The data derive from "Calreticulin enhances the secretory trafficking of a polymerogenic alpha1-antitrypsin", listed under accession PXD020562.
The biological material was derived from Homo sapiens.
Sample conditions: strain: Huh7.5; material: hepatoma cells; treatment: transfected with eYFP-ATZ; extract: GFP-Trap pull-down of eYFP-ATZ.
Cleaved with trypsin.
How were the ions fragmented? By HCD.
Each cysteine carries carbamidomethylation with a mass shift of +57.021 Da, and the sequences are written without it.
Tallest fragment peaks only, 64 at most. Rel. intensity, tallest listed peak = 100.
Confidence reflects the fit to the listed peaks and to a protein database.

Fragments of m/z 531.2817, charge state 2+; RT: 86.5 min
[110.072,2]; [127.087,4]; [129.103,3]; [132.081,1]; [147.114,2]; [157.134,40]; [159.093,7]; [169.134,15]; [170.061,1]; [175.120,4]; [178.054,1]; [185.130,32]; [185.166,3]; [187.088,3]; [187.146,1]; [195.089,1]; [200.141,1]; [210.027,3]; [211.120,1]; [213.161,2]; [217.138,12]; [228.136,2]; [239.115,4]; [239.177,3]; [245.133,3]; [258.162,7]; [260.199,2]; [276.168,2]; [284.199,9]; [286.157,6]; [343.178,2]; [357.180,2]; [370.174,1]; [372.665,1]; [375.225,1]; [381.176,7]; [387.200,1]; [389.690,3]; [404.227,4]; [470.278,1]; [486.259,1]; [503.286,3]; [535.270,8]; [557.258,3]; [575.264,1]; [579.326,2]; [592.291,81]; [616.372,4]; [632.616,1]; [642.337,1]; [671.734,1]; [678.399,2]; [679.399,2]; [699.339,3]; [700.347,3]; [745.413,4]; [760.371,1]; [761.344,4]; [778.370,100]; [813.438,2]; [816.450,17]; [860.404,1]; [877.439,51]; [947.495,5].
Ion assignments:
  157.134 a2
  159.093 imm. W
  175.120 y1
  185.130 b2
  185.166 int IV-CO
  213.161 int IV
  258.162 int VW-CO
  276.168 y2
  284.199 b3
  286.157 int VW
  343.178 int VWG
  381.176 y6-NH3^2+
  387.200 y3-NH3
  389.690 y6^2+
  404.227 y3
  470.278 b4
  535.270 y4
  575.264 y5-NH3
  592.291 y5
  761.344 y6-NH3
  778.370 y6
  877.439 y7
Peptide candidates:
- AIVWGMQTR, near certain
Elemental formula: C47H76N14O12S
Theoretical neutral mass: 1060.5488 Da
Precursor mass error: +0.1 ppm
Cleavages seen: 7 of 8
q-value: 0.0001
Source protein: ATP-citrate synthase (ACLY, P53396)
Taxon: Homo sapiens